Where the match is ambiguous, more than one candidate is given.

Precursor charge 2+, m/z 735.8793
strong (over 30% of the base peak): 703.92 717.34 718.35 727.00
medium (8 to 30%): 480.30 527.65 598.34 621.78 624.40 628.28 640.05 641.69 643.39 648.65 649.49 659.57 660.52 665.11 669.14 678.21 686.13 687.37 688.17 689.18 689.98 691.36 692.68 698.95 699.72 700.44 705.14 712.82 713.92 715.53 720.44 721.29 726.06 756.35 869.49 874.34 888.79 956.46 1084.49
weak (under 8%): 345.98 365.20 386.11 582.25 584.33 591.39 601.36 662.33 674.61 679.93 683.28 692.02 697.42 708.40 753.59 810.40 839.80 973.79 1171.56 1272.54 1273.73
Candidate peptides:
1. VVTTNSILYDM(+15.99)AK [confident, 99%]
Formula: C64H107N15O22S
Calculated monoisotopic mass: 1469.7436 Da
Precursor error: +0.3 ppm
Bonds covered: 7 of 12
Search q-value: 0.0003
Measured neutral mass: 1469.744 Da
Residues whose order the peaks leave open: V1-T3, T4-N5, M11-K13
Fragment assignments: y3 (365.20), y4 (480.30), b6-H2O (584.33), y5 (643.39), b7-H2O (697.42), b7 (715.53), prec-H2O++ (727.00), y6 (756.35), b8-H2O (810.40), y7 (869.49), y8 (956.46), y10 (1171.56)

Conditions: Organism: Staphylococcus aureus. Proteolytic enzyme: trypsin. The peptide ions were fragmented by CID; the mass spectrometer was LTQ Orbitrap Elite. Fragment tolerance: 0.5 m/z.